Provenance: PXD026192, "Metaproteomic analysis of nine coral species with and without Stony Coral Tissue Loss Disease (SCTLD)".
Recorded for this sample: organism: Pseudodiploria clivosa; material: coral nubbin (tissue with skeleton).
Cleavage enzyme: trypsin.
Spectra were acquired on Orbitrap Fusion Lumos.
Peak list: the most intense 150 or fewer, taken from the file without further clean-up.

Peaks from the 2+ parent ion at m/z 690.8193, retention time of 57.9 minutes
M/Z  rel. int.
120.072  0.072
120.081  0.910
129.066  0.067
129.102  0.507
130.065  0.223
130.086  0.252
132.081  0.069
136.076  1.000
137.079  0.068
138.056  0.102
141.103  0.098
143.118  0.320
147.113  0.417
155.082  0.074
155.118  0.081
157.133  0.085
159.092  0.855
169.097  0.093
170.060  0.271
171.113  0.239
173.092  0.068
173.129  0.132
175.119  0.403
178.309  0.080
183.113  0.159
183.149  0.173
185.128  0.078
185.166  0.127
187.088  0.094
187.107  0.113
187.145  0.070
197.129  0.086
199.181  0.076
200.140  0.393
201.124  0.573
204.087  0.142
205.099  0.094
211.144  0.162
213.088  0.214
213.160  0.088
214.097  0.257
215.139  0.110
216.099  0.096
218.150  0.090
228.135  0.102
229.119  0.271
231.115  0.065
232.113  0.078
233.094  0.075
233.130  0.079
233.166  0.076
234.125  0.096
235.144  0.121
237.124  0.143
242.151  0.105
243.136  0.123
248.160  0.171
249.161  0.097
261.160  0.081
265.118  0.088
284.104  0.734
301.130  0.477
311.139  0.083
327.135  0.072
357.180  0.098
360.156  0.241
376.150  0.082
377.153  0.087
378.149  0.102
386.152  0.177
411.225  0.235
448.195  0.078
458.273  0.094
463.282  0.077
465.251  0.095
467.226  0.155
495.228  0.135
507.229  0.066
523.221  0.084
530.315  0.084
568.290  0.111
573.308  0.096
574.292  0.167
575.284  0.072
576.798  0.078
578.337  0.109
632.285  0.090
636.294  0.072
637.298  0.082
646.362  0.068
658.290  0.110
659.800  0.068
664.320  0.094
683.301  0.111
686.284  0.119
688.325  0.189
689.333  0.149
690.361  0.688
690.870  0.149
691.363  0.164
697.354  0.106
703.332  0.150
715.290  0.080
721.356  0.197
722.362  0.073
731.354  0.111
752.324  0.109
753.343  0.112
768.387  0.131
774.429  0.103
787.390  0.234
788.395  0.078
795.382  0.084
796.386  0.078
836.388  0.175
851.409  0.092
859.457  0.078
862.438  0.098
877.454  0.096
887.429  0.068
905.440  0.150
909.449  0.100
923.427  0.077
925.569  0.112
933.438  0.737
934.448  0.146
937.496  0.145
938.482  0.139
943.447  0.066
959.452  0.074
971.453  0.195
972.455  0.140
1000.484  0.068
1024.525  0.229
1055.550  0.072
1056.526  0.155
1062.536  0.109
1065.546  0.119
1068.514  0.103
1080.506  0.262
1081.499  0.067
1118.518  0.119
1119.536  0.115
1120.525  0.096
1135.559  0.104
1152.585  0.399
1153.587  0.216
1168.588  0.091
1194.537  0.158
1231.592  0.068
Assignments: y1 147.113, y2 248.160, y3 411.225, y4 574.292, y5 721.356, y6 836.388, y7 933.438, y7²⁺ 467.226, y8 1080.506, y9 1194.537, b2 301.130, b3 448.195, y1-H2O 129.102, y1-NH3 130.086, b2-NH3 284.104, FPD internal 360.156, FPDF internal 507.229, PDFY internal 523.221, PDFYY internal 686.284, imm(F) 120.081, imm(Y) 136.076, imm(W) 159.092, imm(Y) 13C 137.079, y5 13C 722.362, y7 13C 934.448
Best candidate: WNFPDFYYTK
Chance of being right: 99%
Calculated monoisotopic mass: 1379.6186 Da
Precursor mass error: +3.9 ppm
Explained intensity: 34%
Cleavages seen: 9 of 9
Observed mass: 1379.624 Da